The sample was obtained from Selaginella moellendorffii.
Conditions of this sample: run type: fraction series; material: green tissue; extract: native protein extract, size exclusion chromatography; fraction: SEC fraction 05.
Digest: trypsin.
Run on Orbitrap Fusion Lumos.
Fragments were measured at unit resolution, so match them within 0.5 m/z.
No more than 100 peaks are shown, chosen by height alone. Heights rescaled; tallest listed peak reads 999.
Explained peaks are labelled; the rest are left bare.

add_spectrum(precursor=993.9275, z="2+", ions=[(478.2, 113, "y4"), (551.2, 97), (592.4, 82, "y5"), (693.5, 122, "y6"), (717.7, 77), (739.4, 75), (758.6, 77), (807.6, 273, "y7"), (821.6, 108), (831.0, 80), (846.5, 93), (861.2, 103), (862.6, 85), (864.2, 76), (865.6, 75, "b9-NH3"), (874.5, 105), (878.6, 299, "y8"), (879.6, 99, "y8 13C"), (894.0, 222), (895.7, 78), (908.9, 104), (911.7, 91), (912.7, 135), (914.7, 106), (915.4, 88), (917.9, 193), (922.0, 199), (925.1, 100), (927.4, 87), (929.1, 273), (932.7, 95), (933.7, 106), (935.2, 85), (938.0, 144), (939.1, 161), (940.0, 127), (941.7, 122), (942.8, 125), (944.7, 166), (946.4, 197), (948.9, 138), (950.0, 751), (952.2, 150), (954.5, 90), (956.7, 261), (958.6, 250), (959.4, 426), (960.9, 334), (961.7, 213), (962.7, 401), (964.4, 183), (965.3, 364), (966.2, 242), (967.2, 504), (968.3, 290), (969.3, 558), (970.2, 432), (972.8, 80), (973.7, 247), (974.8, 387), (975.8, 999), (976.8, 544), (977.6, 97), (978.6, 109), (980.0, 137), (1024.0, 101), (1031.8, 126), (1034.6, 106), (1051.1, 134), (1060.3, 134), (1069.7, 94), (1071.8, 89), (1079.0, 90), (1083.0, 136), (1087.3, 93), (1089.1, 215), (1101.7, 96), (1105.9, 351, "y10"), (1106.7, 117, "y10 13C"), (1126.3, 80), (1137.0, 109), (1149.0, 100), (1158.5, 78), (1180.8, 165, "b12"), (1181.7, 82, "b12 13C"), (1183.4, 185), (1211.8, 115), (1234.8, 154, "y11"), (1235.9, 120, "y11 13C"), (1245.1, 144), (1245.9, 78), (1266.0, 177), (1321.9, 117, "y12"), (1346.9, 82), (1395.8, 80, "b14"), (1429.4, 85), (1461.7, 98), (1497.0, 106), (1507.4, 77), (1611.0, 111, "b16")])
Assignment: SSDTTSSSEINANTNTSDR
Match confidence: very strong
Mods: none; Molecular formula: C74H123N25O39; Theoretical neutral mass: 1985.8410 Da; Error: -0.3 ppm; Protein's organism: Selaginella moellendorffii; Neutral mass: 1985.840 Da; Order not fixed by the main ion series: S1-S7, I10-N11, S17-R19